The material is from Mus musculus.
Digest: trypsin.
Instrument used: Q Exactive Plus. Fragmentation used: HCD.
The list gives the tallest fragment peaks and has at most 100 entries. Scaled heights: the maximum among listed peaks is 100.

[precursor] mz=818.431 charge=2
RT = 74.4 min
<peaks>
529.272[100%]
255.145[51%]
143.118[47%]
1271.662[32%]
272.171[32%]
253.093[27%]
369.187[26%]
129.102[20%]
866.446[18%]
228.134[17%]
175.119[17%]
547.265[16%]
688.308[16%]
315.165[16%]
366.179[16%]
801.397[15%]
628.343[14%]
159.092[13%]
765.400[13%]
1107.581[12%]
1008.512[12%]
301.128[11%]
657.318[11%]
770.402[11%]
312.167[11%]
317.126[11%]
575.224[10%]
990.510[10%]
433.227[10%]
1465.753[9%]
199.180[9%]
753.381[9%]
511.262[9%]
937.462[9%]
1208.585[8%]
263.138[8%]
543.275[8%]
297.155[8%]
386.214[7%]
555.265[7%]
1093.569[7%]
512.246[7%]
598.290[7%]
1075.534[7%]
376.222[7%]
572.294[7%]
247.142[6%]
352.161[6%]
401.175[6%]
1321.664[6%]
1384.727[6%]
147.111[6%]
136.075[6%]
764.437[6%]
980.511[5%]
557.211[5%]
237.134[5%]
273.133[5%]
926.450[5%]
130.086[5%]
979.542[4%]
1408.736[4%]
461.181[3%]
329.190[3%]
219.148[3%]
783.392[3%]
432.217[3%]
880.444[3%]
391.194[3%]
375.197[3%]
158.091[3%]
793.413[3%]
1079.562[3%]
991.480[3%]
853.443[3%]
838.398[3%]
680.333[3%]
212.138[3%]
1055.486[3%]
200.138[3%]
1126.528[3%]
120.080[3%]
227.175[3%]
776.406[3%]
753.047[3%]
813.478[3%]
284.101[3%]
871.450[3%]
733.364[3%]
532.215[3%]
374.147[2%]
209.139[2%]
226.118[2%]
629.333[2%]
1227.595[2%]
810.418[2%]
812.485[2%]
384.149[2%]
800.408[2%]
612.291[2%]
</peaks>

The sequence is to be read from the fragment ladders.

Taking the precursor at m/z 818.431 with its charge of 2+, we get a neutral mass of 1634.847 Da.

The y-ion series, read from the C-terminus, with a start of 19.018 (water plus a proton):
y1 147.111: +128.093 = K
y ion 375.197: +228.086 = a gap that could be M + P, or N + N
y ion 432.217: +57.020 = G
y ion 529.272: +97.055 = P
y ion 628.343: +99.071 = V
y ion 765.400: +137.057 = H
y ion 866.446: +101.046 = T
y ion 979.542: +113.096 = L/I
y ion 1093.569: +114.027 = N
y ion 1208.585: +115.016 = D
y ion 1321.664: +113.079 = L/I
Final y -> MH+: 314.19 = a gap that could be K + W

b ions: N-terminus first, starting mass one proton (1.007):
b2 228.134: +227.127 = a gap that could be A + R, or L/I + N, or Q + V
b3 315.165: +87.031 = S
b5 543.275: +228.110 = a gap that could be D + L/I, or E + V, or M + P
b6 657.318: +114.043 = N
b7 770.402: +113.084 = L/I
b8 871.450: +101.048 = T
b9 1008.512: +137.062 = H
b10 1107.581: +99.069 = V

Combined: (227.127 Da)SLDNLTHVPG(228.086 Da)K. These steps give only the mass of each gap. Leu and Ile weigh the same, so both are written L.

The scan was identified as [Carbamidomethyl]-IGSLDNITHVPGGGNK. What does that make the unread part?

227.127: [Carbamidomethyl]-IG, 227.127 by calculation
228.086: GGN, 228.086 by calculation
Whole peptide: calculated 1634.838 Da, measured 1634.847.

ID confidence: high, 85%
Peak annotations: 129.102 (y1-H2O), 130.086 (y1-NH3), 143.118 (a1), 147.111 (y1), 200.138 (a2), 209.139 (HV-CO internal), 228.134 (b2), 237.134 (HV internal), 297.155 (b3-H2O), 315.165 (b3), 375.197 (y4), 432.217 (y5), 512.246 (y6-NH3), 529.272 (y6), 543.275 (b5), 628.343 (y7), 657.318 (b6), 733.364 (y15^2+), 753.381 (b7-NH3), 765.400 (y8), 770.402 (b7), 853.443 (b8-H2O), 866.446 (y9), 871.450 (b8), 979.542 (y10), 980.511 (a9), 990.510 (b9-H2O), 991.480 (b9-NH3), 1008.512 (b9), 1093.569 (y11), 1107.581 (b10), 1208.585 (y12), 1321.664 (y13), 1408.736 (y14), 1465.753 (y15)